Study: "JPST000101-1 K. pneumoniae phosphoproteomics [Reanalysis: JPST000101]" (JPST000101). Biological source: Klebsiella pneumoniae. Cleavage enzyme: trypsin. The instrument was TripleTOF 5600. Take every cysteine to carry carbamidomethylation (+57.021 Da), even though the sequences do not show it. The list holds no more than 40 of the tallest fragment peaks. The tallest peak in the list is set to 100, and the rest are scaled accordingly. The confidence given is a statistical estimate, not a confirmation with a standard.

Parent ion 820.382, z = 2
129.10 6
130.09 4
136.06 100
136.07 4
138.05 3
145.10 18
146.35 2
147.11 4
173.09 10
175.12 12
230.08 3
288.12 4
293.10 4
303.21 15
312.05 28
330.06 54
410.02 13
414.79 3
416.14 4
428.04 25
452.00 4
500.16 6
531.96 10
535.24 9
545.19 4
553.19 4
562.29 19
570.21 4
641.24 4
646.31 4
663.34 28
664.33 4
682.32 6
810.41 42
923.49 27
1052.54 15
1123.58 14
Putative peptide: TADDNAELFTGSDRK, almost certain, 99%
Elemental formula: C67H106N20O28
Monoisotopic mass: 1638.7485 Da
Backbone bonds with an ion: 10 of 14
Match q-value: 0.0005
Observed mass: 1638.749 Da
Order taken from the database: T1-A2, D4-N5, G11-D13
Fragment matches:
y_1-H2O	129.10
y_1-NH3	130.09
a_2	145.10
y_1	147.11
b_2	173.09
internal DN	230.08
b_3	288.12
y_2	303.21
internal ADDN	416.14
b_5-NH3	500.16
y_5	562.29
b_6-H2O	570.21
y_6-NH3	646.31
y_6	663.34
y_7	810.41
y_8	923.49
y_9	1052.54
y_10	1123.58